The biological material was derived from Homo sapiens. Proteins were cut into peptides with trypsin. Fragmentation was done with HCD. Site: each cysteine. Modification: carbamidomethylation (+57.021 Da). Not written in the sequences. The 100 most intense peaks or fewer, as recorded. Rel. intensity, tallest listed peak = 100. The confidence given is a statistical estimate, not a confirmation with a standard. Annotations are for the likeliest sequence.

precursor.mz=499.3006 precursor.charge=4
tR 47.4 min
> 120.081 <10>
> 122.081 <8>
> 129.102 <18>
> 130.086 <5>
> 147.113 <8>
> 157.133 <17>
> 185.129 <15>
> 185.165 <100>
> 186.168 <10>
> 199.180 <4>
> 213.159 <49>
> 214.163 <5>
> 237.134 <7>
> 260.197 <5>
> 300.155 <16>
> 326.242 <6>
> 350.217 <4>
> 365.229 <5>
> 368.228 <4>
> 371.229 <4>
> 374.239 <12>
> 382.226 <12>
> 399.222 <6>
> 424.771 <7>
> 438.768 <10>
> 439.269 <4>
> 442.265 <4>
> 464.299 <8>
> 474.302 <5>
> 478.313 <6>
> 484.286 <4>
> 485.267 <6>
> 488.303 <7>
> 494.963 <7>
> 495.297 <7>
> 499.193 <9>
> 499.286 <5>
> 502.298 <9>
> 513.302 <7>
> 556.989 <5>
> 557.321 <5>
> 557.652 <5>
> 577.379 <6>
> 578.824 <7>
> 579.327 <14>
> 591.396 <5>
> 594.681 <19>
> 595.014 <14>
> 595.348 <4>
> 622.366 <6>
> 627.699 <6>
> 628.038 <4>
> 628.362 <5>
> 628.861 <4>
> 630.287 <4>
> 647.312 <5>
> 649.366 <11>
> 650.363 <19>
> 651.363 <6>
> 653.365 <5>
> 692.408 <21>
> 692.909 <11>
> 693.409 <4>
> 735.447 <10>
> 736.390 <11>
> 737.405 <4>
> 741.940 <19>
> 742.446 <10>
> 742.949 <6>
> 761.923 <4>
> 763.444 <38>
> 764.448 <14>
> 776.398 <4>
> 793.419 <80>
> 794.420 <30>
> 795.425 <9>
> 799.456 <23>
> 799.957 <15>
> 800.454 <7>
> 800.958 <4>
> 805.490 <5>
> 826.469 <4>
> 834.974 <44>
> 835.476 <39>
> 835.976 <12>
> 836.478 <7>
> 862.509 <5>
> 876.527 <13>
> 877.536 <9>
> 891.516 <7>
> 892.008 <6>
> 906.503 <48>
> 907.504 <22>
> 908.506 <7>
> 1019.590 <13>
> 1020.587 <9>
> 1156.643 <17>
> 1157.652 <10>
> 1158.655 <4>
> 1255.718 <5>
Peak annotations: [(147.113, "y1+"), (260.197, "y2+"), (374.239, "y3+"), (502.298, "y4+"), (649.366, "y5+"), (793.419, "y7+"), (906.503, "y8+"), (1019.590, "y9+"), (1156.643, "y10+"), (578.824, "y10++"), (1255.718, "y11+"), (628.362, "y11++"), (692.408, "y12++"), (741.940, "y13++"), (494.963, "y13+++"), (799.456, "y14++"), (834.974, "y15++"), (556.989, "y15+++"), (891.516, "y16++"), (594.681, "y16+++"), (627.699, "y17+++"), (213.159, "b2+"), (326.242, "b3+"), (488.303, "b9++"), (129.102, "y1-H2O+"), (130.086, "y1-NH3+"), (484.286, "y4-H2O+"), (485.267, "y4-NH3+"), (776.398, "y7-NH3+"), (826.469, "y15-NH3++"), (185.165, "a2+"), (157.133, "internal LA-CO"), (185.129, "internal LA"), (237.134, "internal VH"), (300.155, "internal LAD"), (350.217, "internal VHI"), (365.229, "internal KVH"), (371.229, "internal ILGS"), (399.222, "internal VLAD"), (442.265, "internal DVKV"), (464.299, "internal VKVH"), (478.313, "internal KVHI"), (120.081, "imm(F)"), (186.168, "a2+ isotope"), (214.163, "b2+ isotope"), (495.297, "y13+++ isotope"), (557.321, "y15+++ isotope"), (557.652, "y15+++ 2nd isotope"), (595.014, "y16+++ isotope"), (595.348, "y16+++ 2nd isotope"), (628.038, "y17+++ isotope"), (628.861, "y11++ isotope"), (692.909, "y12++ isotope"), (693.409, "y12++ 2nd isotope"), (742.446, "y13++ isotope"), (742.949, "y13++ 2nd isotope"), (794.420, "y7+ isotope"), (795.425, "y7+ 2nd isotope"), (799.957, "y14++ isotope"), (800.454, "y14++ 2nd isotope"), (800.958, "y14++ 3rd isotope"), (835.476, "y15++ isotope"), (835.976, "y15++ 2nd isotope"), (836.478, "y15++ 3rd isotope"), (907.504, "y8+ isotope"), (908.506, "y8+ 2nd isotope"), (1020.587, "y9+ isotope"), (1157.652, "y10+ isotope"), (1158.655, "y10+ 2nd isotope")]
Best match: IVLADVKVHILGSFQNIK 99%
Mods: none; Elemental formula: C93H156N24O24; Calculated monoisotopic mass: 1993.1724 Da; Precursor error: +0.4 ppm; Bonds covered: 16 of 17; Organism: Homo sapiens; Measured neutral mass: 1993.173 Da